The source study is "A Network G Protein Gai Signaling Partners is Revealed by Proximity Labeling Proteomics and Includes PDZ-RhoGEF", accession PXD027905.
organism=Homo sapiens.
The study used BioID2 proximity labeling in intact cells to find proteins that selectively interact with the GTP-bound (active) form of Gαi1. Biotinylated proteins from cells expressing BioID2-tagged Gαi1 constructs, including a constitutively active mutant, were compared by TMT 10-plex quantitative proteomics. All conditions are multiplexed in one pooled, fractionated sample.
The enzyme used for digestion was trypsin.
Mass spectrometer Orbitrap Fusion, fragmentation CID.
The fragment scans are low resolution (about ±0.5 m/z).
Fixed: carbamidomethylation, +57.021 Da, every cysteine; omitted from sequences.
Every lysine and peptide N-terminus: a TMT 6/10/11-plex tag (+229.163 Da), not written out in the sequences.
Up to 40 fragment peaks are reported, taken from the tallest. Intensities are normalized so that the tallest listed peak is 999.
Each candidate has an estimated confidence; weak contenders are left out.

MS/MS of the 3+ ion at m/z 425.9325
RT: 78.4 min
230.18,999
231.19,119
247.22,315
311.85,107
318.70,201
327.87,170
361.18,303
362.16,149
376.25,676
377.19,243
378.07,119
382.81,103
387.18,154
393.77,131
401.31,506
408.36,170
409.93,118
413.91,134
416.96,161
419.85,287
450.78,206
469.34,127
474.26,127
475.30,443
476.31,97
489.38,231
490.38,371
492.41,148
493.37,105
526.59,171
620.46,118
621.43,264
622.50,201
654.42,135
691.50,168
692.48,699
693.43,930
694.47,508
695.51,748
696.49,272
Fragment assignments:
mz,ion
376.25,y1
475.30,y2
311.85,y3(2+)
654.42,b4
327.87,b4(2+)
401.31,b5(2+)
450.78,b6(2+)
377.19,y1 13C
476.31,y2 13C
Candidate: HSSLFVK
Estimated confidence: 0.85
Alternatives: none close
PTMs: only the fixed ones
Theoretical neutral mass: 1274.7753 Da
Share of listed intensity explained: 23%
Bond coverage: 3 of 6
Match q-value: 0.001